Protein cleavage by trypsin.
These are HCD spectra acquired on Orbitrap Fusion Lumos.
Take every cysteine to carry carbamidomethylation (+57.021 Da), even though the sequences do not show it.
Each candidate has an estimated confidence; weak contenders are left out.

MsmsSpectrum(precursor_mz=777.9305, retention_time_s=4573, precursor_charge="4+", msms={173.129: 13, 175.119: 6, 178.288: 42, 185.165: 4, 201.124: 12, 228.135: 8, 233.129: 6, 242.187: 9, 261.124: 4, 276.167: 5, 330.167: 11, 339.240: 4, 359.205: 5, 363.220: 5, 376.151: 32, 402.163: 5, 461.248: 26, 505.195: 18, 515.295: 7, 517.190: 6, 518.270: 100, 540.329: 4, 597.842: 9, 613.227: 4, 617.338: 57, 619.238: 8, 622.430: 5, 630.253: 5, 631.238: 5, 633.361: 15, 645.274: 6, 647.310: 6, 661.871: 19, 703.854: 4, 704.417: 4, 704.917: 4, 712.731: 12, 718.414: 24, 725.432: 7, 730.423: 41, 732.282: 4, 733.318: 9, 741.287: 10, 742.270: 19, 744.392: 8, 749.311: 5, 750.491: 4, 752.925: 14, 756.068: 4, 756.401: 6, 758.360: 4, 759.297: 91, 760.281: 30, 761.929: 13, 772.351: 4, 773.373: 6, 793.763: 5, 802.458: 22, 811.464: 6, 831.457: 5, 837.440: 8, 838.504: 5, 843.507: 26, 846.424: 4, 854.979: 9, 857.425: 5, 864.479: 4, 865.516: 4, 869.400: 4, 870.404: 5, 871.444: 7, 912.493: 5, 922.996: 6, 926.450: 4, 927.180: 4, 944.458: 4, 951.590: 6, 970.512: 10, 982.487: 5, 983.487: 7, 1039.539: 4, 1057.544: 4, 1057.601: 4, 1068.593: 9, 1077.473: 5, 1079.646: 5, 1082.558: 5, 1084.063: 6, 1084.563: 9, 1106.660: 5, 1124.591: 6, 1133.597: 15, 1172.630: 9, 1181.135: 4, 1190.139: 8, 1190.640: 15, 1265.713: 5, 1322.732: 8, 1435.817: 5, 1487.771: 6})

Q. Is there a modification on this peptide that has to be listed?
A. No, none to report.

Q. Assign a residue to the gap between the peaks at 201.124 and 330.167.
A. Gap of 129.043 observed, consistent with residue mass 129.043 for glutamate (E).

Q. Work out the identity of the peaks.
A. [(518.270, "y5"), (617.338, "y6"), (730.423, "y7"), (461.248, "y4"), (843.507, "y8"), (718.414, "b14^2+"), (802.458, "b16-H2O^2+"), (661.871, "b13^2+"), (633.361, "b12^2+"), (1133.597, "b22^2+"), (1190.640, "b23^2+ isotope"), (752.925, "b15-H2O^2+"), (761.929, "b15^2+"), (173.129, "a2"), (201.124, "b2"), (330.167, "b3"), (597.842, "b11^2+"), (854.979, "b17^2+"), (1172.630, "y11"), (242.187, "internal LK"), (1084.563, "b21^2+ isotope"), (744.392, "y14^2+"), (837.440, "y16^2+"), (1322.732, "b13"), (1190.139, "b23^2+"), (175.119, "y1"), (951.590, "b9"), (1084.063, "b21^2+"), (1487.771, "y14"), (1124.591, "b22-H2O^2+"), (811.464, "b16^2+"), (276.167, "y2"), (622.430, "internal PLKVAL"), (1265.713, "b12"), (1079.646, "b10"), (838.504, "b8"), (1435.817, "b14"), (912.493, "b18^2+"), (927.180, "y27^3+"), (1181.135, "b23-H2O^2+"), (540.329, "b10^2+"), (339.240, "internal PLK"), (1057.601, "y10")]

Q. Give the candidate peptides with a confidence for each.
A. SIEPLKVALQDAGLSVSDIDDVILVGGQTR
Confidence: 99%

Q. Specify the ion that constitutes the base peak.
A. The peak at m/z 518.270 is y5: the last 5 residues (GGQTR), charge 1+.

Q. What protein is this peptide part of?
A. Chaperone protein DnaK (dnaK, P0A6Z0), residues 316 to 345.